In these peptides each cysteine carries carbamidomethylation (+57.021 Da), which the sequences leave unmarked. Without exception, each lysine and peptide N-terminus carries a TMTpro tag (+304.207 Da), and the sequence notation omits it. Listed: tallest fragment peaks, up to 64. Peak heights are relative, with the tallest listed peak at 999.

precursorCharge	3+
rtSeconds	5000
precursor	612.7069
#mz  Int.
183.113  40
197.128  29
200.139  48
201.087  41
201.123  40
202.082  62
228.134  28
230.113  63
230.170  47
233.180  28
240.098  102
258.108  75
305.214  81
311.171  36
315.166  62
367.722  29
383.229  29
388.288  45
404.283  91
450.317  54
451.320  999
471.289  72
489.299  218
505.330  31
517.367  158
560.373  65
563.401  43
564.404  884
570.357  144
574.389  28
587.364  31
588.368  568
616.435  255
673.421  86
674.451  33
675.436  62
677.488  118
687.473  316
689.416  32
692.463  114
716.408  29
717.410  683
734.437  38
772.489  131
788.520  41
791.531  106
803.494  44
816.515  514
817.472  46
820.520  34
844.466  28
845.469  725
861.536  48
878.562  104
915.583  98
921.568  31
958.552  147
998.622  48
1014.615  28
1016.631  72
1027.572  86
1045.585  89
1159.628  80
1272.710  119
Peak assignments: 451.320 (y1); 564.404 (y2); 845.469 (b5); 717.410 (b4); 588.368 (b3); 489.299 (b2); 958.552 (b6); 570.357 (b3-H2O); 1272.710 (b9); 677.488 (y3); 791.531 (y4); 878.562 (y5); 240.098 (EQ-H2O internal); 1045.585 (b7); 1027.572 (b7-H2O); 305.214 (whole tag); 1159.628 (b8); 258.108 (EQ internal); 471.289 (b2-H2O); 560.373 (a3); 230.113 (EQ-CO internal); 202.082 (SN internal); 315.166 (LSN internal); 861.536 (y5-NH3); 200.139 (NL-CO internal); 817.472 (a5); 201.123 (LS internal); 183.113 (LS-H2O internal); 689.416 (a4); 228.134 (NL internal)
Sequences that fit:
  PSVEQLSNLIK (firm)
Modified residues: only the fixed ones | Formula: C70[13C]14H144N16[15N]4O24 | Mass error: -1.3 ppm | Matched intensity: 69% | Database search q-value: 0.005 | Protein: Trafficking protein particle complex subunit 8 (Trappc8, F1M9W9) | Taxon: Rattus norvegicus | Precursor neutral mass: 1835.099 Da | Residues whose order the peaks leave open: P1-S2

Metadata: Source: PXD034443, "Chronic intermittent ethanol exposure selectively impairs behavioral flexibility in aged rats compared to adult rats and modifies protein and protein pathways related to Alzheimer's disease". The sample comes from Rattus norvegicus. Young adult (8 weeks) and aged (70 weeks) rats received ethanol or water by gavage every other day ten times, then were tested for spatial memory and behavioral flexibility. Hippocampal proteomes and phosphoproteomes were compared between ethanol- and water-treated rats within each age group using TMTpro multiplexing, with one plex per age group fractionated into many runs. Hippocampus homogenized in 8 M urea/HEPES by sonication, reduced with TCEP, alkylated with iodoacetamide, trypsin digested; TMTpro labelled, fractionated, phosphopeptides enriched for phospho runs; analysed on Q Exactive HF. enzyme=trypsin. Spectra from Q Exactive HF.